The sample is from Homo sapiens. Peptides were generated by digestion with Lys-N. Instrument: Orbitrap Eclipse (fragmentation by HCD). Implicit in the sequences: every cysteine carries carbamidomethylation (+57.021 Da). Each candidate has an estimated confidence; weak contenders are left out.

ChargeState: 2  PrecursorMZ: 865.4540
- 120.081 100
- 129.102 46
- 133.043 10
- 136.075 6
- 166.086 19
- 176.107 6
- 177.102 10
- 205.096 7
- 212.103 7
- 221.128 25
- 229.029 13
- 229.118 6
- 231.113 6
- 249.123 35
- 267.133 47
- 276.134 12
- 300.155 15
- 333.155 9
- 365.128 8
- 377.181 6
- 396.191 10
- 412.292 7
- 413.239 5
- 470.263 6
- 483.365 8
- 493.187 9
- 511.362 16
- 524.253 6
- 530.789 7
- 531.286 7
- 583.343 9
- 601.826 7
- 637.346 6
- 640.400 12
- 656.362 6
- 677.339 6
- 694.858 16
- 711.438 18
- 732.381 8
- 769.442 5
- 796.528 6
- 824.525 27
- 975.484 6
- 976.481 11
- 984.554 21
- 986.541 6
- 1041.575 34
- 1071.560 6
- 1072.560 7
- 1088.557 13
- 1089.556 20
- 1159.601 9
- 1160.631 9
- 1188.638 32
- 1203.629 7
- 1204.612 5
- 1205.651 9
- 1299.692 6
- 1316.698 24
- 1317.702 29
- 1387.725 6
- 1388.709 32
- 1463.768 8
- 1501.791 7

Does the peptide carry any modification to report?
None to report.

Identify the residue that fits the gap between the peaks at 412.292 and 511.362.
Gap 99.070: valine (V), residue mass 99.068.

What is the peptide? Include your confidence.
KIGLVEALCGFQFTF (99%)

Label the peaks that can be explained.
120.081: Imm-F | 133.043: Imm-C(cam) | 166.086: y1 | 177.102: internal GF-CO | 205.096: internal GF | 229.118: internal VE | 249.123: y2-H2O | 267.133: y2 | 276.134: internal FQ | 300.155: internal VEA | 333.155: internal GFQ | 365.128: internal CGF | 377.181: internal QFT | 396.191: y3-H2O | 412.292: b4 | 413.239: internal LVEA | 483.365: a5 | 493.187: internal CGFQ | 511.362: b5 | 524.253: y4-H2O | 640.400: b6 | 711.438: b7 | 732.381: b13++ | 796.528: a8 | 824.525: b8 | 984.554: b9 | 1041.575: b10 | 1188.638: b11 | 1299.692: b12-NH3 | 1316.698: b12 | 1317.702: b12 isotope | 1463.768: b13

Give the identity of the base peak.
The annotation at m/z 120.081 is Imm-F, which stands for the immonium ion of phenylalanine.

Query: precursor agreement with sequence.
The theoretical value, m/z 865.4527, yields a relative error of +1.5 ppm.